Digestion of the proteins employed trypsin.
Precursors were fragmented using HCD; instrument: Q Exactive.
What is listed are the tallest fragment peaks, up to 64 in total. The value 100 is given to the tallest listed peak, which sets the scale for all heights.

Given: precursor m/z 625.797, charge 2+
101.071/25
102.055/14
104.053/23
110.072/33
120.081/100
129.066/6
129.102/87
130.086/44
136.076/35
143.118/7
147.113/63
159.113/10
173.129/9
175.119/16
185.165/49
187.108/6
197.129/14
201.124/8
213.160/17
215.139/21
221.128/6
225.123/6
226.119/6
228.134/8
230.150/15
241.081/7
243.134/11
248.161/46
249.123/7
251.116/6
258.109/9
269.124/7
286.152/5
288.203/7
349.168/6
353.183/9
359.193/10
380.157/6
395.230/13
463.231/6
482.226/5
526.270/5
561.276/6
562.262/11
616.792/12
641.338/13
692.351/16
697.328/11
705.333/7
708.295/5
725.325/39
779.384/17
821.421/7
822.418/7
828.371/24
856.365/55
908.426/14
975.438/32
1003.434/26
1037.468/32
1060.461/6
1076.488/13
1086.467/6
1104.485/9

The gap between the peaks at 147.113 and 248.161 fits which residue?
The spacing of 101.048 matches threonine (T), whose residue mass is 101.048.

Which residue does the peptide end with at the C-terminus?
It is lysine (K).

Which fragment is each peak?
147.113 y1 +K, 248.161 y2 +T, 395.230 y3 +F, 526.270 y4 +M, 561.276 y8(2+), 286.152 b2 +ER, 562.262 b4 +EF, 725.325 b5 +Y, 856.365 b6 +M, 1003.434 b7 +F, 1104.485 b8 +T, 129.102 y1-18, 130.086 y1-17, 230.150 y2-18, 269.124 b2-17, 708.295 b5-17, 1086.467 b8-18, 102.055 a1, 697.328 a5, 828.371 a6, 975.438 a7, 1076.488 a8, 616.792 precursor-18(2+), 221.128 internal FT-28, 249.123 internal FT, 104.053 immonium M, 120.081 immonium F, 136.076 immonium Y

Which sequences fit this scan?
EREFYMFTK
Conf.: secure